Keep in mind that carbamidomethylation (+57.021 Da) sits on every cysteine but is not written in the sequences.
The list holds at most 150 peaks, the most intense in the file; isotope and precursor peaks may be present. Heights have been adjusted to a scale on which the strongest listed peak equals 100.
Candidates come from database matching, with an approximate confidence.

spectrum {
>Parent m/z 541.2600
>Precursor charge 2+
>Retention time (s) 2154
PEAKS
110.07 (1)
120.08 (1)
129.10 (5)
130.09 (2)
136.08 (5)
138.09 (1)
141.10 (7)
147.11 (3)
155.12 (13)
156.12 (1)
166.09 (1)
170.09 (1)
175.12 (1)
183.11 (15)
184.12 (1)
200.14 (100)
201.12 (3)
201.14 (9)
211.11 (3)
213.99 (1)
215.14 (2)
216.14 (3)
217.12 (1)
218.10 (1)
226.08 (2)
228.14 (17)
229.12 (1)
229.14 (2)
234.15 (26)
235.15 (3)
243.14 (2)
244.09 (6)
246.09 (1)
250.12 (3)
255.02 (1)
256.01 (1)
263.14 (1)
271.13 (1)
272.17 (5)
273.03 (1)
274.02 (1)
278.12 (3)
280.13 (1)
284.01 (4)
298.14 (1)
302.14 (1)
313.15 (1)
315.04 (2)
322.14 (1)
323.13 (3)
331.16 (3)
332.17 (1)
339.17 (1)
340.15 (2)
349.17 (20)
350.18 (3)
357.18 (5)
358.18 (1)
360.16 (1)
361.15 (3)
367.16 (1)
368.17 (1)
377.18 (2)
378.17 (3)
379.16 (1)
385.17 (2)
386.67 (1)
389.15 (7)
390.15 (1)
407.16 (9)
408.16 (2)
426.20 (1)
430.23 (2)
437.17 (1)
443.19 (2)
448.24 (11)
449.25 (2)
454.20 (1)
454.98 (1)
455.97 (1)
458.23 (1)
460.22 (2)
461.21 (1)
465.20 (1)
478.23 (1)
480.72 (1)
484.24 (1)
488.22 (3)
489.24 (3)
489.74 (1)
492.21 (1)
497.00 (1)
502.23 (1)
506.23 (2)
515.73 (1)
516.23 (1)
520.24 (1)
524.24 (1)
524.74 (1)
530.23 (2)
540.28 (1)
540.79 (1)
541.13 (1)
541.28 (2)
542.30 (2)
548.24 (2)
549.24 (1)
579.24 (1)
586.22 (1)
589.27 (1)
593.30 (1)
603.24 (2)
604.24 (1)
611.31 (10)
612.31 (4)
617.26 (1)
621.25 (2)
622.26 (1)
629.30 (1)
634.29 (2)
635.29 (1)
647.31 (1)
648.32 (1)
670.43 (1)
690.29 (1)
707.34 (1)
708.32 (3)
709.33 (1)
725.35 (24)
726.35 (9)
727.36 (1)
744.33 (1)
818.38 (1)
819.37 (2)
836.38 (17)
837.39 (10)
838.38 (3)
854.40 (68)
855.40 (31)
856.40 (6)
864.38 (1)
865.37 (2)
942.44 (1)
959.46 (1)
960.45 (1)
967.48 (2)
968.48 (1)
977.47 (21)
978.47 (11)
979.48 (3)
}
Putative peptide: NIENYVDSK
Confidence: 90%
Modifications: none | Calculated mass: 1080.5088 Da | Precursor mass error: -3.1 ppm | Matched intensity: 75% | Bond coverage: 8 of 8 | Order taken from the database: none
Assignments: y1 = 147.11, y2 = 234.15, y3 = 349.17, y4 = 448.24, y5 = 611.31, y6 = 725.35, y7 = 854.40, y8 = 967.48, y8++ = 484.24, b2 = 228.14, b3 = 357.18, b5 = 634.29, y1-H2O = 129.10, y1-NH3 = 130.09, y2-H2O = 216.14, y2-NH3 = 217.12, y3-H2O = 331.16, y4-H2O = 430.23, y5-H2O = 593.30, y6-H2O = 707.34, y6-NH3 = 708.32, y7-H2O = 836.38, b2-NH3 = 211.11, b3-H2O = 339.17, b3-NH3 = 340.15, b4-NH3 = 454.20, b5-NH3 = 617.26, a2 = 200.14, internal IE-CO = 215.14, internal EN-H2O = 226.08, internal IE = 243.14, internal EN = 244.09, internal NY-CO = 250.12, internal YV = 263.14, internal NY = 278.12, internal VDS = 302.14, internal NYV = 377.18, internal YVD = 378.17, internal ENY-H2O = 389.15, internal ENY = 407.16, internal YVDS = 465.20, internal NYVD = 492.21, internal ENYV = 506.23, internal IENY = 520.24, immonium Y = 136.08, a2 13C = 201.14, b2 13C = 229.14, y2 13C = 235.15, y3-H2O 13C = 332.17, y3 13C = 350.18, b3 13C = 358.18, internal ENY-H2O 13C = 390.15, internal ENY 13C = 408.16, y4 13C = 449.25, y5 13C = 612.31, y6-NH3 13C = 709.33, y6 13C = 726.35, y6 13C2 = 727.36, y7-H2O 13C = 837.39, y7 13C = 855.40, y7 13C2 = 856.40, y8 13C = 968.48

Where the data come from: Sample: Homo sapiens. For these spectra the fragmentation method was HCD.